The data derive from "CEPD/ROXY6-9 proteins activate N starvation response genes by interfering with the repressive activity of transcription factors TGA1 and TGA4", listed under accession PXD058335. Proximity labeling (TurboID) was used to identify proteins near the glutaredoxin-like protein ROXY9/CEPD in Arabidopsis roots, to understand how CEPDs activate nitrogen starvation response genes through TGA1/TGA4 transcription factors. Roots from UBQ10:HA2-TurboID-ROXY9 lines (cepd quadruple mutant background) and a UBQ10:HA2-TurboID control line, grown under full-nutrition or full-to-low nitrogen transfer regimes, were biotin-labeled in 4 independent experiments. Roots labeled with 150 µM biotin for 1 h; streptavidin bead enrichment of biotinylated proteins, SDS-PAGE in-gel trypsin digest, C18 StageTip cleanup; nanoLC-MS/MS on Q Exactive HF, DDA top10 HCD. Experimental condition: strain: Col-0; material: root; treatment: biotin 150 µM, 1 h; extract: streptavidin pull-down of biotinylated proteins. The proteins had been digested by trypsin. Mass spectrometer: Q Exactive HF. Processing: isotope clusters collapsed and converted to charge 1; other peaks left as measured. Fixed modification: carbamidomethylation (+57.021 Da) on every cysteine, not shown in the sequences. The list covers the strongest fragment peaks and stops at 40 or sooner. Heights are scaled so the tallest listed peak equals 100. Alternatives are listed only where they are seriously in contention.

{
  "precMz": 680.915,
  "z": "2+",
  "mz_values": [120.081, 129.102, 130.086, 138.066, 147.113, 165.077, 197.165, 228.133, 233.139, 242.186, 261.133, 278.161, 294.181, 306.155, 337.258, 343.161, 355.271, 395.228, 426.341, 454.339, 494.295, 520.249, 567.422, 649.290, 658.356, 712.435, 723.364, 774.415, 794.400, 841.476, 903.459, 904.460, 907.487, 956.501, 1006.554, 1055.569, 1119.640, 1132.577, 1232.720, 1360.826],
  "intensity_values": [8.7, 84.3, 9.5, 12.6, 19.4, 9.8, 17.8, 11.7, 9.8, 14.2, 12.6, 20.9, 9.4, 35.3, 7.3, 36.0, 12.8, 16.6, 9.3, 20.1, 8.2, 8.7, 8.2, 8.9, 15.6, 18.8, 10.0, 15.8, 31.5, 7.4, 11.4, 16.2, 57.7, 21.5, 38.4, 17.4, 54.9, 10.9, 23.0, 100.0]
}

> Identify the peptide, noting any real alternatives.
1. KLLVIANDVTFK (prob. 0.99)

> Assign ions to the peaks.
1360.83 is parent, 129.10 is y1-H2O, 907.49 is y8, 1119.64 is y10, 1006.55 is y9, 794.40 is y7, 1232.72 is y11, 454.34 is b4, 147.11 is y1, 395.23 is y3, 242.19 is b2, 355.27 is b3, 723.36 is y6, 130.09 is y1-NH3, 294.18 is y2, 426.34 is a4, 120.08 is F immonium, 494.30 is y4, 567.42 is b5, 337.26 is b3-H2O

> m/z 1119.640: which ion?
For m/z 1119.640, the assignment is y10: the last 10 residues (LVIANDVTFK), charge 1+.

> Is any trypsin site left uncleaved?
Missed cleavages: 1; C-terminal to K1.

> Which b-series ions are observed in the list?
b2, b3, b4 and b5.

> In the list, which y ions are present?
y1, y2, y3, y4, y6, y7, y8, y9, y10 and y11.